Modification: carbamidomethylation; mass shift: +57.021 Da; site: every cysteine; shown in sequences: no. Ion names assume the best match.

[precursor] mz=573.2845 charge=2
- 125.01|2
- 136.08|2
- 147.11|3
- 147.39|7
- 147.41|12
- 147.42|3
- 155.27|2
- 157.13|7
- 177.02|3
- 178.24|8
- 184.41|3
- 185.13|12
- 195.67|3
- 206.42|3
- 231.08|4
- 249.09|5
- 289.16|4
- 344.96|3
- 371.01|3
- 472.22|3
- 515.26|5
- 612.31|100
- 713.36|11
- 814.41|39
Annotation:
mz,ion
289.16,y2 +NR
515.26,y4 +PE
612.31,y5 +P
713.36,y6 +T
814.41,y7 +T
185.13,b2 +AL
472.22,y8-H2O²⁺
157.13,a2
231.08,M[+15.9949]T-H2O internal
249.09,M[+15.9949]T internal
Candidates:
#1 ALM[+15.9949]TTPPENR, probability 99%
Modified residues: oxidation on M3 | Molecular formula: C47H80N14O17S | Calculated monoisotopic mass: 1144.5547 Da | Backbone bonds with an ion: 6 of 9 | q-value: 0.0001 | Observed mass: 1144.554 Da

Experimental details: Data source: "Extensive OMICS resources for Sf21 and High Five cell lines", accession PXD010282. Species listed for the study: Spodoptera frugiperda and Trichoplusia ni. Conditions of this sample: strain: High Five; material: cells; extract: tryptic peptides, high pH reversed-phase prefractionated; method: MaxQuant Andromeda peak list, HCD FTMS. The protease here was trypsin. Where isotope peaks gave a fragment's charge, it was converted to its singly charged m/z.